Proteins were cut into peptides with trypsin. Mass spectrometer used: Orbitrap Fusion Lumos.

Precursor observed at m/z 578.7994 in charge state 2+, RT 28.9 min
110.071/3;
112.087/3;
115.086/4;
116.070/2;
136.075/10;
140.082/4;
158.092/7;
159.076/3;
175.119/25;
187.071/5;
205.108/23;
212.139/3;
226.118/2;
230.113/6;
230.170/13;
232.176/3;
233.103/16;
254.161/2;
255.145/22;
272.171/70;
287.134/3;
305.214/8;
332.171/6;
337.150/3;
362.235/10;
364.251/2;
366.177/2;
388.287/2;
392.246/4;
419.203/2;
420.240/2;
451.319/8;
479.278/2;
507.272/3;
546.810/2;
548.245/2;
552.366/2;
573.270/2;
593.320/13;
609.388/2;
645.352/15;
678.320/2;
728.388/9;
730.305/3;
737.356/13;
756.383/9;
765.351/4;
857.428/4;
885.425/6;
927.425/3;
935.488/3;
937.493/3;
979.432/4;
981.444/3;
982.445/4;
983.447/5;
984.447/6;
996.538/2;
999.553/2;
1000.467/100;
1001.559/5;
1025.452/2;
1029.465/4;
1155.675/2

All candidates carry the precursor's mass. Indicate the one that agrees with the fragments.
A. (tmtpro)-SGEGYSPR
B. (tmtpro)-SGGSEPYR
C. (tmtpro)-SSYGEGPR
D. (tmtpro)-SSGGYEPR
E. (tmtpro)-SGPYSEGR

The answer is D, (tmtpro)-SSGGYEPR.

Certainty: 99%
Labelled peaks: y1 175.119, y2 272.171, y6 678.320, y7 765.351, b1 392.246, b2 479.278, b4 593.320, b5 756.383, b6 885.425, y1-NH3 158.092, y2-H2O 254.161, y2-NH3 255.145, a1 364.251, a5 728.388, a6 857.428, immonium R-NH3 112.087, immonium Y 136.075, cleaved tag 305.214